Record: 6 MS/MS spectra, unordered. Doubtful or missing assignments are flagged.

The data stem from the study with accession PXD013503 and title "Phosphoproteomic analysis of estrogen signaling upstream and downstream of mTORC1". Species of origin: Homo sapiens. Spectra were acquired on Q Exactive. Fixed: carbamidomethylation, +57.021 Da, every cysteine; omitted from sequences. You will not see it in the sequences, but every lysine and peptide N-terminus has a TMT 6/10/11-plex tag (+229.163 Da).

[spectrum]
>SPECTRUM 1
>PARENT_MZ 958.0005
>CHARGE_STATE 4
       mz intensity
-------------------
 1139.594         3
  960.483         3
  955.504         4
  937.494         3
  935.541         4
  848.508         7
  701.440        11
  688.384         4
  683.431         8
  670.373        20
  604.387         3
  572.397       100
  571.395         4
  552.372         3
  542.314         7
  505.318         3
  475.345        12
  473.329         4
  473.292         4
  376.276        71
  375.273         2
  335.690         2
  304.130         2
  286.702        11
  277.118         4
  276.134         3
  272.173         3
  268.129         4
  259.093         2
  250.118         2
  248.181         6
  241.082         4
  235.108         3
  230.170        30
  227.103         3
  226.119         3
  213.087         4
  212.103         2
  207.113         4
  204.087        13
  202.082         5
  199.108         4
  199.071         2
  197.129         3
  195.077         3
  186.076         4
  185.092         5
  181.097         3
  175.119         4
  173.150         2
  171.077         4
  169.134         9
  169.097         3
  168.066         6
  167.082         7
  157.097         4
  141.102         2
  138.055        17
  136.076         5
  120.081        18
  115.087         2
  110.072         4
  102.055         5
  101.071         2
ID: unknown

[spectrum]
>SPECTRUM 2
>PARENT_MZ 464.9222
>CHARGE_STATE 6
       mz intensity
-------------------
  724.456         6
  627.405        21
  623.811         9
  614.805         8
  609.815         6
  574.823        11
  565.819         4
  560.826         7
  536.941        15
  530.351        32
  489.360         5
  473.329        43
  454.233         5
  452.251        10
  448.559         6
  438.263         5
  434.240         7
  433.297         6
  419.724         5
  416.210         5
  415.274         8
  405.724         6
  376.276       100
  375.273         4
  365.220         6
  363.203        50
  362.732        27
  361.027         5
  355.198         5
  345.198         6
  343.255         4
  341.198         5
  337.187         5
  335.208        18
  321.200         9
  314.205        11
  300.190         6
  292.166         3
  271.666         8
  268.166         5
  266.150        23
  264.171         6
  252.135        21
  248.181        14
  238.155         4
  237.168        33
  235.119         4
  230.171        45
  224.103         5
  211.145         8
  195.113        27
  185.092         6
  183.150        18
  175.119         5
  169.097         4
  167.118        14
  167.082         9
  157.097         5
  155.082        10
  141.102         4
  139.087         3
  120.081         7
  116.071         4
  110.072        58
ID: no peptide assigned

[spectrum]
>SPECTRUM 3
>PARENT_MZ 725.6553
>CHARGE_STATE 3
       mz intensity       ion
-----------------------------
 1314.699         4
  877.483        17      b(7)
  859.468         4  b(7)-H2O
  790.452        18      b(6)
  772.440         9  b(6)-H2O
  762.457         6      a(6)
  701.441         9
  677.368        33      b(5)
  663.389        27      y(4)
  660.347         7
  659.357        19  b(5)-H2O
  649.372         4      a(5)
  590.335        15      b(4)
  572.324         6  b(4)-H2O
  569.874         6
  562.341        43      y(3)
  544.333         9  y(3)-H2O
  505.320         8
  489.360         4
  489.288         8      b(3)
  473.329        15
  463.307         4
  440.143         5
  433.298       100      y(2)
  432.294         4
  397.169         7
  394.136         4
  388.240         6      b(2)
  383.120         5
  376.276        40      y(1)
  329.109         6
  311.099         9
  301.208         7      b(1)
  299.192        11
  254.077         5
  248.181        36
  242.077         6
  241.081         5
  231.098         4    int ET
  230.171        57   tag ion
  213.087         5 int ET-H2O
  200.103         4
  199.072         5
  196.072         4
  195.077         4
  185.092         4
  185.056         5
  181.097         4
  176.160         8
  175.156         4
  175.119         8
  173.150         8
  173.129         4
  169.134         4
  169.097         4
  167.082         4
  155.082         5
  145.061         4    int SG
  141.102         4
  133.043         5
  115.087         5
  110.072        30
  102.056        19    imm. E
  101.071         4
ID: ASTTSLSGS[Phospho]DS[Phospho]ETEGK, high
Formula: C76[13C]8H143N19[15N]2O41P2; Precursor error: +0.3 ppm; Cleavages seen: 11 of 15

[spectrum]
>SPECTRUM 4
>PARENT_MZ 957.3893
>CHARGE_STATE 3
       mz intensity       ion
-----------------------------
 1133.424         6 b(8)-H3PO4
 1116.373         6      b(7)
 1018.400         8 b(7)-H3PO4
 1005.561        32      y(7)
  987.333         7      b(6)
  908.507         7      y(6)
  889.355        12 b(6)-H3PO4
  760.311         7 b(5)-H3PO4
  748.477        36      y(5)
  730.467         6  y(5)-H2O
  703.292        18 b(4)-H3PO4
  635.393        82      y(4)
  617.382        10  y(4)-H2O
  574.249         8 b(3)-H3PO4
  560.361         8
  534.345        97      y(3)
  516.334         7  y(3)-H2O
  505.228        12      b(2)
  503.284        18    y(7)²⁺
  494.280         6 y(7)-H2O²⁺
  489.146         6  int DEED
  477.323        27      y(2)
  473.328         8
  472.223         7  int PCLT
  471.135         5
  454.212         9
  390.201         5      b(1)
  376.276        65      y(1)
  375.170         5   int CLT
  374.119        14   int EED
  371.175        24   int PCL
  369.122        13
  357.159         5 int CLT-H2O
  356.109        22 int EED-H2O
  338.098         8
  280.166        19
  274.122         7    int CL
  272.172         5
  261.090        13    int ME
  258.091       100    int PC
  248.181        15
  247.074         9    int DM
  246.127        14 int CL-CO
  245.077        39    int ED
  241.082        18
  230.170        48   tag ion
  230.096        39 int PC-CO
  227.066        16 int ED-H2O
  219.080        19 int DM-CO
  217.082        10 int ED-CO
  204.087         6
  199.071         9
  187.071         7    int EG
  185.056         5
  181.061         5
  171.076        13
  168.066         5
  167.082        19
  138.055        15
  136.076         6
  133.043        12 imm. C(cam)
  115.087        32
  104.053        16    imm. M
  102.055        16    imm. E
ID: CDS[Phospho]EGEEDEEDMEPCLTGTK selected as M+1, very high
Formula: C105[13C]8H180N25[15N]2O51PS3; Cleavages seen: 11 of 19

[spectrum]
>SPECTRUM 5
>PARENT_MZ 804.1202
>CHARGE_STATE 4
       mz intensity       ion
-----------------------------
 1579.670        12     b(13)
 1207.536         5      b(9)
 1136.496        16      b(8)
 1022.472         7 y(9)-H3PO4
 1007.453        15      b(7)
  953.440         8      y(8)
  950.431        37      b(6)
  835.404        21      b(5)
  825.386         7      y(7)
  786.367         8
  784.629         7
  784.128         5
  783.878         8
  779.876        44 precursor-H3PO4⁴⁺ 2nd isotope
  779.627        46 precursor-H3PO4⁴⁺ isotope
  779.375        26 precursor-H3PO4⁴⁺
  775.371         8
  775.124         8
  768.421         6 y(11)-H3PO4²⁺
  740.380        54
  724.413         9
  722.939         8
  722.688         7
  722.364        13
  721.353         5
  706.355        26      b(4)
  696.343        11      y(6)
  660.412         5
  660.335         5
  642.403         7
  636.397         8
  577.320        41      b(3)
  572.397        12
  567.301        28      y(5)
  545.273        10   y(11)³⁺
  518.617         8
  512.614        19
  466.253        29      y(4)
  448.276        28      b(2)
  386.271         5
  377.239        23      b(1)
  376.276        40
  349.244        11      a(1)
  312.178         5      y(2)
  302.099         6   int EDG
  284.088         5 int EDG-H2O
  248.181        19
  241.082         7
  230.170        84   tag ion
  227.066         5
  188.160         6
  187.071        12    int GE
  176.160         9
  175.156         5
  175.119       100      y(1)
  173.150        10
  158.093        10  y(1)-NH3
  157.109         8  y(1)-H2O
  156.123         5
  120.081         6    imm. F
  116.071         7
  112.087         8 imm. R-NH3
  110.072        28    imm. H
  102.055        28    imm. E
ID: FAEEEDGEAGAEDKRS[Phospho]QEETPGHR selected as M+1, very high
Formula: C124[13C]8H205N36[15N]2O53P; Cleavages seen: 17 of 23

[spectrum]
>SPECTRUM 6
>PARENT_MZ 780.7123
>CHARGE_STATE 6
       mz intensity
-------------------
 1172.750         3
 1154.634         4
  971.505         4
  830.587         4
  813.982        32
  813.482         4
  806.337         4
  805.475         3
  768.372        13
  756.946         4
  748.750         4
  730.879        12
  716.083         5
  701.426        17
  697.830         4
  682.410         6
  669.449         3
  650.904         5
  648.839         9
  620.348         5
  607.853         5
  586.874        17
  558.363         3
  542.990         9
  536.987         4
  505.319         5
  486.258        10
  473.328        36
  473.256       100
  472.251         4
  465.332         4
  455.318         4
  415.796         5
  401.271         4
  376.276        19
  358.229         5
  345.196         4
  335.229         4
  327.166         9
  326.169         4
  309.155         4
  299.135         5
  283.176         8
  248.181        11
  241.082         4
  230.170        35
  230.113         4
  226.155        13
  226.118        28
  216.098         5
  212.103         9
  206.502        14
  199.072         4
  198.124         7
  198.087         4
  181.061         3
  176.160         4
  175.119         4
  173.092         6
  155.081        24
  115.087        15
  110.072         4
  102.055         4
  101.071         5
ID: no peptide assigned